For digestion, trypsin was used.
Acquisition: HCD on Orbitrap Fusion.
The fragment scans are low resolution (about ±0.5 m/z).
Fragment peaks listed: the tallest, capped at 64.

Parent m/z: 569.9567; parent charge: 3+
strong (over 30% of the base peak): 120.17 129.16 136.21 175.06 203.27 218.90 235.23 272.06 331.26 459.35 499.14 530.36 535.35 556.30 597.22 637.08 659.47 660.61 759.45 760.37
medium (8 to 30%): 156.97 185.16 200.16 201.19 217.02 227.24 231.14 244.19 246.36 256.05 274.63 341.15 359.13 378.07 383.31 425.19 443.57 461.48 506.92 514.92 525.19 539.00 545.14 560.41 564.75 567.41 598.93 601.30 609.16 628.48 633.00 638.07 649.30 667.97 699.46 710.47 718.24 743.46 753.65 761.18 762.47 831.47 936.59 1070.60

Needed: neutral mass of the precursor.
It is 1706.848 Da, since (m/z − 1.00728) × 3 gives that value.

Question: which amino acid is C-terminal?
Arginine, R.

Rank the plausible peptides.
- YVDLVDGSVTEAQGVR [99%]

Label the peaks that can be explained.
175.06 is y1 | 331.26 is y3 | 459.35 is y4 | 530.36 is y5 | 659.47 is y6 | 760.37 is y7 | 378.07 is b3 | 762.47 is b7 | 425.19 is b8²⁺ | 525.19 is b10²⁺ | 718.24 is b14²⁺ | 743.46 is y7-NH3 | 831.47 is b8-H2O | 235.23 is a2 | 136.21 is immonium Y | 761.18 is y7+i

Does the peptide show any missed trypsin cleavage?
None present.